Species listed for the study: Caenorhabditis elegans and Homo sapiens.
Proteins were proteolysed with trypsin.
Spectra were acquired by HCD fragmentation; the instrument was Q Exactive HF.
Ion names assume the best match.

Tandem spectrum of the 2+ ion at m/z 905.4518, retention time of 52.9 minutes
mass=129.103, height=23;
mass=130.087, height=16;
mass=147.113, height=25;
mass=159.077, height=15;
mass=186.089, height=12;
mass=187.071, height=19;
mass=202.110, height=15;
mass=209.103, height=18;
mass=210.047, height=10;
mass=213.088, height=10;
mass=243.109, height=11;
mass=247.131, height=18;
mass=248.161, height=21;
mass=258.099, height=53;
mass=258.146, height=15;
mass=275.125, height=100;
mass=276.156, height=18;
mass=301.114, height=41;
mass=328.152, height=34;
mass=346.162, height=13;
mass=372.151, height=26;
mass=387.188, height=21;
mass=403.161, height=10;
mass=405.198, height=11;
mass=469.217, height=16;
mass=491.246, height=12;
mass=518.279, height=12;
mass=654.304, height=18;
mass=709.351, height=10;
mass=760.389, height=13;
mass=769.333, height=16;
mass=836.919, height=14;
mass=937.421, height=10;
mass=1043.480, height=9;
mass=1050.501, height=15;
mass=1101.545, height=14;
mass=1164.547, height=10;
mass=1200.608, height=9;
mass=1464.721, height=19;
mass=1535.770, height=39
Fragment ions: 129.103 y1-H2O, 130.087 y1-NH3, 147.113 y1, 209.103 int. HA, 243.109 int. NQ, 247.131 a2, 258.146 y2-H2O, 275.125 b2, 276.156 y2, 328.152 b3-H2O, 346.162 b3, 387.188 y3-H2O, 405.198 y3, 469.217 b8^2, 518.279 y4, 709.351 b6, 760.389 y6, 836.919 y14^2, 937.421 b8, 1050.501 b9, 1101.545 y9, 1164.547 b10, 1200.608 y10, 1464.721 y12, 1535.770 y13
Suggested sequence: HHATYVNNLNQIEEK (0.99)
Modified residues: none
Formula: C78H120N24O26
Error: +4.7 ppm
Matched intensity: 64%
Backbone bonds with an ion: 12 of 14
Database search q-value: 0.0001